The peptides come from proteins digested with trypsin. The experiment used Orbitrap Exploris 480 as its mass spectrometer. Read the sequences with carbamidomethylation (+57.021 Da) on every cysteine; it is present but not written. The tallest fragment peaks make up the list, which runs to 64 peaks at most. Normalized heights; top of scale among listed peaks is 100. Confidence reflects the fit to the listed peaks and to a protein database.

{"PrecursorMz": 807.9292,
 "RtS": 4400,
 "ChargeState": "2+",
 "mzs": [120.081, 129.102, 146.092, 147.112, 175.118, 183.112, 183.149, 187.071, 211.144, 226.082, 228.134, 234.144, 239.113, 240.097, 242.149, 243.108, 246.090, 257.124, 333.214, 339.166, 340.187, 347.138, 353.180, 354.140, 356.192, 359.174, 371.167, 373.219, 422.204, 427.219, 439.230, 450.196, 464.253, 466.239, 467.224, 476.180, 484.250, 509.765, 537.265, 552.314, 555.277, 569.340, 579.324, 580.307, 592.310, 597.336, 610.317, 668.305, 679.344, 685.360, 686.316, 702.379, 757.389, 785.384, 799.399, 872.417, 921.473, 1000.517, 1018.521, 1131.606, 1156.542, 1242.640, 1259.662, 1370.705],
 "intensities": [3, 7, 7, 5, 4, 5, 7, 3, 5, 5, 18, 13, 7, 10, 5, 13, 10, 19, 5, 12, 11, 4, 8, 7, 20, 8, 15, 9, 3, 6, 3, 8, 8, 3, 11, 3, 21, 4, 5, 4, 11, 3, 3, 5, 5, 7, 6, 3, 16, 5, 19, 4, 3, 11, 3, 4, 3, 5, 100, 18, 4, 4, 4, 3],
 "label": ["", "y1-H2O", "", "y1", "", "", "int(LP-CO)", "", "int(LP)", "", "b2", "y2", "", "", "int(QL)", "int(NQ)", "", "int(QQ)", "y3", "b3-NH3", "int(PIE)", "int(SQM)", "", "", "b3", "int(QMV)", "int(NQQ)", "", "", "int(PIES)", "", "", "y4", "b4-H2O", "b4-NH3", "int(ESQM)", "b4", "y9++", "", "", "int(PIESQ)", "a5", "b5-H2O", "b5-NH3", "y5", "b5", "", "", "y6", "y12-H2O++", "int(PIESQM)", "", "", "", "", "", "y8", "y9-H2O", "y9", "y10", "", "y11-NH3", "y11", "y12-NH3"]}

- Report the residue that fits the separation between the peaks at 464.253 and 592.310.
  Here the gap is 128.057, a match for glutamine (Q) with its residue mass of 128.059.

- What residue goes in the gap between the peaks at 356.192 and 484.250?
  That is a gap of 128.058, so it matches glutamine (Q) (residue mass 128.059).

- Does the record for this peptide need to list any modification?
  None to report.

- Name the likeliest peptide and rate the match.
  LNQQLPIESQMVSK
Match probability: 0.99

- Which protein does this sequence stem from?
  U5 small nuclear ribonucleoprotein 200 kDa helicase (SNRNP200, O75643, Homo sapiens), residues 883 to 896 (other genes whose proteins hold it: 1).

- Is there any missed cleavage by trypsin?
  Missed cleavages: none.

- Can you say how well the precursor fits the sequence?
  The theoretical m/z is 807.9296, which gives an error of -0.5 ppm.